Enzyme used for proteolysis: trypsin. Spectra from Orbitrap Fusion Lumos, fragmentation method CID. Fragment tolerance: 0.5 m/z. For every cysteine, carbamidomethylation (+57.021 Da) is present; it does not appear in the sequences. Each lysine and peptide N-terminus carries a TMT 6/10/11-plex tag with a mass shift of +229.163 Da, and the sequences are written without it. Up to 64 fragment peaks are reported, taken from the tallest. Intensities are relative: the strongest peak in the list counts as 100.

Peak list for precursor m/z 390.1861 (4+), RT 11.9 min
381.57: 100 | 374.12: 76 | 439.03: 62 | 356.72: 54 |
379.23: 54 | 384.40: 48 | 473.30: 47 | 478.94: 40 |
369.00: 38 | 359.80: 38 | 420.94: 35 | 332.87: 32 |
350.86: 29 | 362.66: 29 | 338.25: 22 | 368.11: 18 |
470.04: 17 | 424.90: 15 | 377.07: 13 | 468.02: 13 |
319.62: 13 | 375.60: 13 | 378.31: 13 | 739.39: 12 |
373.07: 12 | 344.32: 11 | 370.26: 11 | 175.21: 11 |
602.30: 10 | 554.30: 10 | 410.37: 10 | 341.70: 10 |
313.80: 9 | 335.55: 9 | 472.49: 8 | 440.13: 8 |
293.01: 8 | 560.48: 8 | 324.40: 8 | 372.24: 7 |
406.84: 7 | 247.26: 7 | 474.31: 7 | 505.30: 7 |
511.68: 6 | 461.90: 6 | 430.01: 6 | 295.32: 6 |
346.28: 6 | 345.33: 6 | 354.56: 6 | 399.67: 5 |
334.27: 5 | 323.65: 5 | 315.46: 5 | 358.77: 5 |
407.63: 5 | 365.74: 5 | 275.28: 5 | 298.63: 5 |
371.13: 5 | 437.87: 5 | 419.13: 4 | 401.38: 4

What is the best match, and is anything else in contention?
NEEHHQDTYR
Assignment confidence: firm

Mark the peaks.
{"y(1)": 175.21, "y(7)^3+": 319.62, "y(2)": 338.25, "y(5)^2+": 341.70, "b(1)": 344.32, "y(8)^3+": 362.66, "b(4)^2+": 370.26, "b(7)^3+": 374.12, "y(6)^2+": 410.37, "b(5)^2+ or y(3)": 439.03, "b(2)": 473.30, "b(2) isotope": 474.31, "y(7)^2+": 478.94, "y(4)": 554.30, "b(7)^2+": 560.48, "b(3)": 602.30, "b(4)": 739.39}

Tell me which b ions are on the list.
b1, b2, b3, b4 and b7.

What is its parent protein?
TBC1 domain family member 22B (TBC1D22B, Q9NU19), residues 257 to 266.

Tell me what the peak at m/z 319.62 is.
m/z 319.62 = y(7)^3+; the last 7 residues (HHQDTYR), charge 3+.

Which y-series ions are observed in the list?
y1, y2, y4, y5, y6, y7 and y8.